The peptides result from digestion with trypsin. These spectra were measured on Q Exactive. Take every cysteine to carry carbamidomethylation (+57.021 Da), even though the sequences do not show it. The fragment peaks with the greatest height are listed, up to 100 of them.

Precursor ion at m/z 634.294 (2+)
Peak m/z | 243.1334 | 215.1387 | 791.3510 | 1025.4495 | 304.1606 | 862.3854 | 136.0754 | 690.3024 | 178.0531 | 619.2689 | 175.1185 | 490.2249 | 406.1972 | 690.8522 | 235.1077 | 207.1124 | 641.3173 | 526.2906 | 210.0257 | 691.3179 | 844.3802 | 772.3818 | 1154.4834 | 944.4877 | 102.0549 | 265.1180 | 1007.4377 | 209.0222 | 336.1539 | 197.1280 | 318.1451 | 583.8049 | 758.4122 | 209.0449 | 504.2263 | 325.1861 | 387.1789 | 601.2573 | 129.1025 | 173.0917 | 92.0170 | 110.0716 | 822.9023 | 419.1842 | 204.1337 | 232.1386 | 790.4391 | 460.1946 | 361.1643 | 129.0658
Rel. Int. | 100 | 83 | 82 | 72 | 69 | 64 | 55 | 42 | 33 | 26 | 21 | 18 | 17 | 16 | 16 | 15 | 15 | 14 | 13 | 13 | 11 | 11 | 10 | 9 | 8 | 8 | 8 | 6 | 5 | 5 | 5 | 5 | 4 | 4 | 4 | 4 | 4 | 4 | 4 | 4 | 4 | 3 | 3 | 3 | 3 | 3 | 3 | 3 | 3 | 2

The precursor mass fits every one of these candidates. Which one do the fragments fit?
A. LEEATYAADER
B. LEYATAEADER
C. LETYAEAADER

B

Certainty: 99%
Assignments: 102.0549 = imm E | 136.0754 = imm Y | 173.0917 = internal AT | 175.1185 = y1 | 207.1124 = internal YA-CO | 215.1387 = a2 | 235.1077 = internal YA | 243.1334 = b2 | 304.1606 = y2 | 318.1451 = internal YAT-H2O | 336.1539 = internal YAT | 406.1972 = b3 | 419.1842 = y3 | 490.2249 = y4 | 504.2263 = y9-H2O^2+ | 601.2573 = y5-H2O | 619.2689 = y5 | 690.3024 = y6 | 791.3510 = y7 | 844.3802 = y8-H2O | 862.3854 = y8 | 1007.4377 = y9-H2O | 1025.4495 = y9 | 1154.4834 = y10